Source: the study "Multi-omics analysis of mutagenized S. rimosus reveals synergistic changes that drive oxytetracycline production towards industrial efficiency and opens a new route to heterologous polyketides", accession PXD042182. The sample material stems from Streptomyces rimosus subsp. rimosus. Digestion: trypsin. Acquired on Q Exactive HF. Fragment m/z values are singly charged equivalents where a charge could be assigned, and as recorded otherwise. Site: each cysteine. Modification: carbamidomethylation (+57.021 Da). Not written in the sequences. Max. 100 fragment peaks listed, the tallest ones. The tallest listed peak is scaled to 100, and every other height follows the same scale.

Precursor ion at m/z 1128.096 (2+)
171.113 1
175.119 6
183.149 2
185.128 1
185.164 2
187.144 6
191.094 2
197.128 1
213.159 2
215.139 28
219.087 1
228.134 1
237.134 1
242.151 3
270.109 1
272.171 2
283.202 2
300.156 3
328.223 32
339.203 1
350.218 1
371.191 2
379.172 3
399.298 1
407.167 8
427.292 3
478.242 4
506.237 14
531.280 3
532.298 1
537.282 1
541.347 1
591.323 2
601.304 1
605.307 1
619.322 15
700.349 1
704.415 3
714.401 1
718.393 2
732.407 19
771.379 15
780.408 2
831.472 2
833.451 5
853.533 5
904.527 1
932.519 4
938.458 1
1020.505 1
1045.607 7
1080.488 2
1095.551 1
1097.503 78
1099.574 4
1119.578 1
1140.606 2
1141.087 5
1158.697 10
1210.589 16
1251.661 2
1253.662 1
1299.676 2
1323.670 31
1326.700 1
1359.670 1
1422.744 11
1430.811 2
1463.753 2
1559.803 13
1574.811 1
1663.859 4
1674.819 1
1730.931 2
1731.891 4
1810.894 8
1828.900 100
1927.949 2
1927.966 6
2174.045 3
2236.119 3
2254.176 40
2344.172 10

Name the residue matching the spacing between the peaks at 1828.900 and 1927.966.
It works out to 99.066, which fits valine (V) (residue mass 99.068).

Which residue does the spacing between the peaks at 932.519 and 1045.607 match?
Gap of 113.088 observed, consistent with residue mass 113.084 for leucine or isoleucine (L/I).

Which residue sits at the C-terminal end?
R, arginine.

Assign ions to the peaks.
y1 +R: 175.119
y5: 537.282
y6 +Y: 700.349
y7 +A: 771.379
y10 +PND: 1097.503
y11 +I: 1210.589
y12 +L: 1323.670
y13 +V: 1422.744
y14 +H: 1559.803
y14 2+: 780.408
y15 +D: 1674.819
y17 +PG: 1828.900
y18 +V: 1927.966
b2 +TL: 215.139
b3 +L: 328.223
b4 +V: 427.292
b8: 833.451
b9 +V: 932.519
b10 +L: 1045.607
b11 +I: 1158.697
y10-NH3: 1080.488
y17-H2O: 1810.894
b2-H2O: 197.128
a2: 187.144
a4: 399.298
a9: 904.527
p-NH3 2+: 1119.578
int(LV-CO): 185.164
int(LV): 213.159
int(HV): 237.134
int(PGD): 270.109
int(HVL): 350.218
int(PGDH): 407.167
int(PGDHV): 506.237
int(PGDHVL): 619.322

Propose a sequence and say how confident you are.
{"TLLVPGDHVLIPNDAYGGTFR": "99%"}

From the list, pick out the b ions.
b2, b3, b4, b8, b9, b10 and b11.

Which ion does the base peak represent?
The peak at m/z 1828.900 belongs to y17, i.e. the last 17 residues (PGDHVLIPNDAYGGTFR), charge 1+.

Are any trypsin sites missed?
No missed cleavages.